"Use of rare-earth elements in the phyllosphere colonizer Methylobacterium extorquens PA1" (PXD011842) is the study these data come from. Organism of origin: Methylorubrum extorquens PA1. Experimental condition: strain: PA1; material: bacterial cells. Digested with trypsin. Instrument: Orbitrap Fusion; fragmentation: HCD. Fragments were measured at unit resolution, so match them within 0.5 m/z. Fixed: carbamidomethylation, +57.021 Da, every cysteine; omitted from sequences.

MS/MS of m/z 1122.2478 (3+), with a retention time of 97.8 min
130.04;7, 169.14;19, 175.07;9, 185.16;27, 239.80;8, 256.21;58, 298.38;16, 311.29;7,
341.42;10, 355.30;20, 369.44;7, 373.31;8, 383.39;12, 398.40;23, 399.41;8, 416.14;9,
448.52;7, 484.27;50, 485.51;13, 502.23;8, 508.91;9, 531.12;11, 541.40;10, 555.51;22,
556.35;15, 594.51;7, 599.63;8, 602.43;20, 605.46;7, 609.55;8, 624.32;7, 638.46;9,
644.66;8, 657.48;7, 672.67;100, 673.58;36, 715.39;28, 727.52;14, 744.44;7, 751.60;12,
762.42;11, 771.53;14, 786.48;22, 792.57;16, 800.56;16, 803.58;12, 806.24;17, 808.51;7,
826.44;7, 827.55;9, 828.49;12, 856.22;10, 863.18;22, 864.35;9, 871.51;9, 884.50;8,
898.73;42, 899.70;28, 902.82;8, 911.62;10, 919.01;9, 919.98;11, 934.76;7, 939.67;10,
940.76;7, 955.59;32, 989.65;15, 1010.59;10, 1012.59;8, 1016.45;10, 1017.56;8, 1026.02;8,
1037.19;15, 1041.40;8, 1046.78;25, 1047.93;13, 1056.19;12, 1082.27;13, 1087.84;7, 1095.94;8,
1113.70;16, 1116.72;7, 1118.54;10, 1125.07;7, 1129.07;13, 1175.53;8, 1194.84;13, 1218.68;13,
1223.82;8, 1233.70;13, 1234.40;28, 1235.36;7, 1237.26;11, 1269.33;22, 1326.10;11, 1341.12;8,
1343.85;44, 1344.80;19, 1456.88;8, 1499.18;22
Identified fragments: 175.07 y1, 484.27 y4, 555.51 y5, 803.58 y7, 989.65 y9, 1046.78 y10, 1175.53 y11, 1343.85 y13, 672.67 y13²⁺, 1456.88 y14, 934.76 y18²⁺, 1233.70 y23²⁺, 1269.33 y24²⁺, 1326.10 y25²⁺, 884.50 y25³⁺, 1499.18 y28²⁺, 185.16 b2, 256.21 b3, 715.39 b7, 828.49 b8, 863.18 b16²⁺, 1095.94 b21²⁺, 638.46 y6-H2O, 786.48 y7-NH3, 398.40 a5, 800.56 a8, 871.51 a9, 1344.80 y13 M+1
ID: IAALGCEIAPDCPEKVLALPAEGADFTAPLVR (secure, 99%)
Theoretical neutral mass: 3363.7207 Da; Explained intensity: 42%; Bonds covered: 17 of 31; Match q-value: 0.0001; From protein: Putative nitrate transporter component, nrtA (TK0001_0815, A0A2N9AJ77); Neutral mass: 3363.722 Da